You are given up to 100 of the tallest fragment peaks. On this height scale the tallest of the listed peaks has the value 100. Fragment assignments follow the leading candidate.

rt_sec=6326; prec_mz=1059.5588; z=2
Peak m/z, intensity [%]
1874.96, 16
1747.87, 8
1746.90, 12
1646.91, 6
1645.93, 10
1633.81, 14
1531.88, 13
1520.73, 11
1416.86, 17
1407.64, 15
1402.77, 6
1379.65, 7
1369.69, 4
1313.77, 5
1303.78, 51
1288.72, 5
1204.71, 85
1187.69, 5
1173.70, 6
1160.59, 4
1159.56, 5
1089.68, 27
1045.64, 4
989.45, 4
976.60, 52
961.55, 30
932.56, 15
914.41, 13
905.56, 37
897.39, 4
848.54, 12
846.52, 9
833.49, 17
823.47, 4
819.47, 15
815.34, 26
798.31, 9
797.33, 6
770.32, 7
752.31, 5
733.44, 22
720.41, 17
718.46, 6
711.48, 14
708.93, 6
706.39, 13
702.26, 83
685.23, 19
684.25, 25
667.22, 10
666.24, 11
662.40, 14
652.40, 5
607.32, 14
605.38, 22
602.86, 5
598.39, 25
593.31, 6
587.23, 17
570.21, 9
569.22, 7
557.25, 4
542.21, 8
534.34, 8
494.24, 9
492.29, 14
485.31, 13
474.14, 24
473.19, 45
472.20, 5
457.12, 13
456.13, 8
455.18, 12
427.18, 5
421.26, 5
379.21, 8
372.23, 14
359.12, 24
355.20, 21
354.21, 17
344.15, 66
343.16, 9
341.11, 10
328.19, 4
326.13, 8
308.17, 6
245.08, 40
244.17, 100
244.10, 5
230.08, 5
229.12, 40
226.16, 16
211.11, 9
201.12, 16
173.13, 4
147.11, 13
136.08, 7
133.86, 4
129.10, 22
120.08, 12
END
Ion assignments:
147.11  y1 +K
244.17  y2 +P
372.23  y3 +Q
485.31  y4 +L
598.39  y5 +L
711.48  y6 +I
848.54  y7 +H
905.56  y8 +G
976.60  y9 +A
1089.68  y10 +I
1204.71  y11 +D
602.86  y11++
1303.78  y12 +V
652.40  y12++
1416.86  y13 +L
708.93  y13++
1531.88  y14 +D
1645.93  y15 +N
823.47  y15++
229.12  b2 +S(fo)L
344.15  b3 +D
473.19  b4 +E
587.23  b5 +N
702.26  b6 +D
815.34  b7 +L
914.41  b8 +V
1407.64  b13
1520.73  b14 +I
1633.81  b15 +L
1746.90  b16 +L
1874.96  b17 +Q
129.10  y1-H2O
226.16  y2-H2O
354.21  y3-H2O
355.20  y3-NH3
1187.69  y11-NH3
211.11  b2-H2O
326.13  b3-H2O
455.18  b4-H2O
569.22  b5-H2O
570.21  b5-NH3
684.25  b6-H2O
685.23  b6-NH3
797.33  b7-H2O
798.31  b7-NH3
897.39  b8-NH3
201.12  a2
1379.65  a13
230.08  ND internal
245.08  DE internal
308.17  GHI internal
328.19  DLV internal
341.11  DEN-H2O internal
343.16  NDL internal
359.12  DEN internal
379.21  IAGH internal
421.26  GHIL internal
472.20  LDEN internal
Candidate peptides:
- S(fo)LDENDLVDIAGHILLQPK (50%)
- (fo)-SLDENDLVDIAGHILLQPK (30%)
The doubt is over which residue is modified.
Neutral mass: 2117.103 Da

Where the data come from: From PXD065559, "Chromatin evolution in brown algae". Sample details: organism: Undaria pinnatifida; medium: Provasoli enriched seawater; extract: acid-extracted histones, in-gel trypsin digest; method: Orbitrap Astral, data-dependent acquisition. The sample was digested using trypsin. Fragmentation by HCD.